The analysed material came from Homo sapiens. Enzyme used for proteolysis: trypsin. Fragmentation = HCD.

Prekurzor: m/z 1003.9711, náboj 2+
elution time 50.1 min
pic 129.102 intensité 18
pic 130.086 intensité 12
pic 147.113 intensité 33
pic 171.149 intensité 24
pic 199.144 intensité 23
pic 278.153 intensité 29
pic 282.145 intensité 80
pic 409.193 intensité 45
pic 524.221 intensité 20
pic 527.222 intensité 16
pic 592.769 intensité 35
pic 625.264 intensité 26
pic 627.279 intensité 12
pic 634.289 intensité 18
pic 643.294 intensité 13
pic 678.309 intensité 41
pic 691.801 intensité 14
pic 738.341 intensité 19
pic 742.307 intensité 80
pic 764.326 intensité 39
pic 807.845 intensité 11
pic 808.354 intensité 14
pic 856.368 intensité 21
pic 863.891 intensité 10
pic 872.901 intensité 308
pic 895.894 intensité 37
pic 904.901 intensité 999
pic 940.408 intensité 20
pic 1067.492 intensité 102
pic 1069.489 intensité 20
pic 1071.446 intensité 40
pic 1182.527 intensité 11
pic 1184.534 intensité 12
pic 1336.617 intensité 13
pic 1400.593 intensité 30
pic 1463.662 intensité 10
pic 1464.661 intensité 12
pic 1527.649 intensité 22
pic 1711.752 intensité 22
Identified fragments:
147.11 → y1 +K
278.15 → y2 +M
409.19 → y3 +M
524.22 → y4 +D
625.26 → y5 +T
738.34 → y6 +L
1067.49 → y9 +PTM
1182.53 → y10 +D
1527.65 → y13 +PM(+15.99)T
764.33 → y13²⁺
807.85 → y14²⁺ +S
1711.75 → y15 +P
856.37 → y15²⁺
904.90 → y16²⁺ +P
199.14 → b2 +VV
129.10 → y1-H2O
130.09 → y1-NH3
1463.66 → y13-CH4SO
872.90 → y16-CH4SO²⁺
895.89 → y16-H2O²⁺
171.15 → a2
282.15 → int(PPS)
627.28 → int(PPSPM(+15.99)T)
1464.66 → y13-CH4SO+i
Plausible peptides: {"VVPPSPM(+15.99)TDPTMLTDMMK": "99%"}
Mods: oxidation on M7
Chemical formula: C85H143N19O28S4
Mass error: +2.2 ppm
Matched intensity: 84%
Taxon: Homo sapiens
Stretches of unproven order: P6-T8, P10-M12